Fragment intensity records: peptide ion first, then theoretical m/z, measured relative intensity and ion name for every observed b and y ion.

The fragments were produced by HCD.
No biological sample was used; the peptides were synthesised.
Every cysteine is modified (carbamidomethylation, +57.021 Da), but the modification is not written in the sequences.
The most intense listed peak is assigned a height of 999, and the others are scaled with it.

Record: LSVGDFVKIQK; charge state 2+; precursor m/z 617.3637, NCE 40
147.1128	930	y1+
201.1234	999	b2+
275.1714	209	y2+
357.2133	72	b4+
381.7473	79	y6++
388.2554	290	y3+
439.2607	98	y7++
467.7715	141	y8++
480.2816	97	b9++
516.3504	380	y4+
615.4188	135	y5+
762.4872	173	y6+
934.5356	384	y8+
959.5560	117	b9+
1033.6040	78	y9+

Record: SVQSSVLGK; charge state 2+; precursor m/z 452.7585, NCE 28
147.1128	25	y1+
187.1077	402	b2+
204.1343	217	y2+
315.1663	66	b3+
317.2183	207	y3+
359.7083	116	y7++
402.1983	41	b4+
409.2425	21	y8++
416.2867	46	y4+
503.3188	116	y5+
590.3508	528	y6+
701.3828	488	b7+
718.4094	999	y7+
817.4778	7	y8+

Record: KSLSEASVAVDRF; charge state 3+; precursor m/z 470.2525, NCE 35
166.0863	55	y1+
216.1343	13	b2+
268.6450	18	y4++
273.1501	5	b5++
304.1635	12	y5++
322.1874	206	y2+
329.2183	22	b3+
352.1847	21	b7++
416.2504	26	b4+
437.2143	355	y3+
536.2827	545	y4+
545.2930	131	b5+
597.3117	5	y11++
607.3198	999	y5+
616.3301	155	b6+
622.3357	10	b12++
703.3621	257	b7+
706.3882	123	y6+
793.4203	57	y7+
802.4305	77	b8+
864.4574	5	y8+
873.4677	25	b9+

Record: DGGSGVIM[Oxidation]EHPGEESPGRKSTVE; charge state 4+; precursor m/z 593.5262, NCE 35
148.0604	889	y1+
173.0557	999	b2+
230.0771	832	b3+
247.1288	186	y2+
317.1092	154	b4+
360.2060	19	y6++
374.1306	63	b5+
437.2431	134	y8++
458.2283	126	y13+++
480.7591	227	y9++
503.9146	39	y14+++
545.2804	73	y10++
546.9288	28	y15+++
586.2831	26	b7+
595.9406	319	y16+++
609.8017	48	y11++
633.6353	904	y17+++
638.3124	100	y12++
666.6581	132	y18+++
685.6652	195	y19+++
686.8388	918	y13++
714.6759	87	y20+++
755.3682	231	y14++
819.8895	235	y15++
873.4789	156	y8+
893.4072	277	y16++
949.9493	217	y17++
960.5109	65	y9+
1089.5535	32	y10+
1275.6176	25	y12+
1372.6703	43	y13+

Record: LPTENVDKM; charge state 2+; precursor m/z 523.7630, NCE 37
150.0583	343	y1+
211.1441	302	b2+
278.1533	543	y2+
312.1918	82	b3+
393.1802	408	y3+
441.2344	71	b4+
467.2209	944	y8++
492.2487	188	y4+
555.2773	145	b5+
606.2916	352	y5+
654.3457	69	b6+
735.3342	394	y6+
769.3727	121	b7+
836.3818	999	y7+
933.4346	524	y8+

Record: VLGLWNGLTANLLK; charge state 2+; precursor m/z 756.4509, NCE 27
147.1128	337	y1+
213.1598	403	b2+
260.1969	168	y2+
270.1812	755	b3+
383.2653	361	b4+
565.3218	182	y10++
569.3446	245	b5+
650.3746	180	y12++
659.4086	296	y6+
683.3875	146	b6+
829.5142	562	y8+
943.5571	730	y9+
1129.6365	999	y10+
1299.7419	468	y12+

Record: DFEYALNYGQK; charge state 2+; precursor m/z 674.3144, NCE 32
147.1128	370	y1+
263.1026	947	b2+
275.1714	96	y2+
332.1928	487	y3+
392.1452	554	b3+
495.2562	381	y4+
609.2991	555	y5+
722.3832	679	y6+
793.4203	999	y7+
956.4836	875	y8+
1085.5262	438	y9+

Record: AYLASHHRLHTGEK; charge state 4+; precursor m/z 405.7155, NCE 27
147.1128	282	y1+
235.1077	115	b2+
276.1554	73	y2+
372.2003	131	y9+++
424.8900	507	y11+++
434.2245	125	y4+
462.5847	999	y12+++
489.2674	268	y8++
516.9392	208	y13+++
557.7969	145	y9++
601.3129	408	y10++
636.8314	785	y11++
684.3675	71	y6+
693.3735	127	y12++

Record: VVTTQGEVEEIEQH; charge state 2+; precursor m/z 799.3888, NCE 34
156.0768	937	y1+
199.1441	999	b2+
284.1353	279	y2+
300.1918	254	b3+
401.2395	31	b4+
413.1779	483	y3+
529.2980	22	b5+
586.3195	17	b6+
599.2728	29	y10++
655.3046	219	y5+
715.3621	21	b7+
784.3472	282	y6+
814.4305	8	b8+
883.4156	204	y7+
1012.4582	63	y8+
1069.4796	357	y9+
1197.5382	47	y10+
1298.5859	76	y11+
1399.6335	81	y12+